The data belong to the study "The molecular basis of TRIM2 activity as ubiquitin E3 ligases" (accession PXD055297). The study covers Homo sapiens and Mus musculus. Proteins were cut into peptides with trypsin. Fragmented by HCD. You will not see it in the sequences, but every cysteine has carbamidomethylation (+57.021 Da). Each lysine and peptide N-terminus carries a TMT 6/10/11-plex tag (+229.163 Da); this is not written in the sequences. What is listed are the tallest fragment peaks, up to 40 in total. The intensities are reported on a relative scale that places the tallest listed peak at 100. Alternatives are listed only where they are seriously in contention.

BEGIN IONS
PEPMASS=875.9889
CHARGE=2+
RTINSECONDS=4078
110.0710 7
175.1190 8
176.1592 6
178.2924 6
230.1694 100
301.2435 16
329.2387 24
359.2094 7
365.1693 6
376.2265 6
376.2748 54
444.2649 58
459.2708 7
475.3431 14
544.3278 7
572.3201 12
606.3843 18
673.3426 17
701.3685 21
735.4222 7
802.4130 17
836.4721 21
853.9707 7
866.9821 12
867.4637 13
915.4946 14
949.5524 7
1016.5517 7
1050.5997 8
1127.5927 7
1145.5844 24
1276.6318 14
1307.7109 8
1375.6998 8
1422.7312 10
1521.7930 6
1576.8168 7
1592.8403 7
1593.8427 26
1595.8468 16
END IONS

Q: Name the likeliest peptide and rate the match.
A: VDQETLTEMVK
Certainty: 0.99

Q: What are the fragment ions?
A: 230.1694: tag ion, 444.2649: b2, 376.2748: y1, 1145.5844: b8, 329.2387: b1, 836.4721: y5, 701.3685: b4, 606.3843: y3, 802.4130: b5, 301.2435: a1, 475.3431: y2, 1276.6318: b9, 915.4946: b6, 867.4637: p-NH3^2, 866.9821: p-H2O^2, 572.3201: b3, 1422.7312: y10, 1050.5997: y7, 1375.6998: b10, 1307.7109: y9, 1016.5517: b7, 1127.5927: b8-H2O, 544.3278: a3, 735.4222: y4, 949.5524: y6